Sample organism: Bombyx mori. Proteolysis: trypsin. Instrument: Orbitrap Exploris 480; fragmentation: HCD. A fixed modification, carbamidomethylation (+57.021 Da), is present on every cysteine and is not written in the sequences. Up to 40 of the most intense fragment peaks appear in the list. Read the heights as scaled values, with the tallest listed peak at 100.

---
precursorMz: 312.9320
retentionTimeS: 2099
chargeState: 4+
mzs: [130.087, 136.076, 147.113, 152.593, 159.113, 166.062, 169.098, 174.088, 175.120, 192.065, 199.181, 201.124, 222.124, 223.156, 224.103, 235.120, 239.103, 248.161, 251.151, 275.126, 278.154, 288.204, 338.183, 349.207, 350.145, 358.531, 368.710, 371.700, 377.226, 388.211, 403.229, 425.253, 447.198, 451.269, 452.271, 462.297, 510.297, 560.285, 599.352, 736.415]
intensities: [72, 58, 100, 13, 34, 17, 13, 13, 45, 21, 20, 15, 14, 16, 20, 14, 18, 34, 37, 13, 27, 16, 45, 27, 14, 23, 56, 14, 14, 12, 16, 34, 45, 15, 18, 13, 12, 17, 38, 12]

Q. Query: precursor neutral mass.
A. Computed: 1247.699 Da. Method: (m/z − 1.00728) × 4.

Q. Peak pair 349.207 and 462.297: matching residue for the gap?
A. Here the gap is 113.090, a match for leucine or isoleucine (L/I) with its residue mass of 113.084.

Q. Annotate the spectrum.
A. y1 147.113, y2 248.161, y3 349.207, y4 462.297, y5 599.352, y6 736.415, y6^2+ 368.710, y7^2+ 425.253, y1-NH3 130.087, internal LHH 388.211

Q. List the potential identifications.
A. VNSVLHHITTK
ID confidence: almost certain

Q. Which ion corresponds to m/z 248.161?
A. m/z 248.161 is assigned as y2, that is, the last 2 residues (TK), charge 1+.

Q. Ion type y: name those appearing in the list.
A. y1, y2, y3, y4, y5, y6 and y7.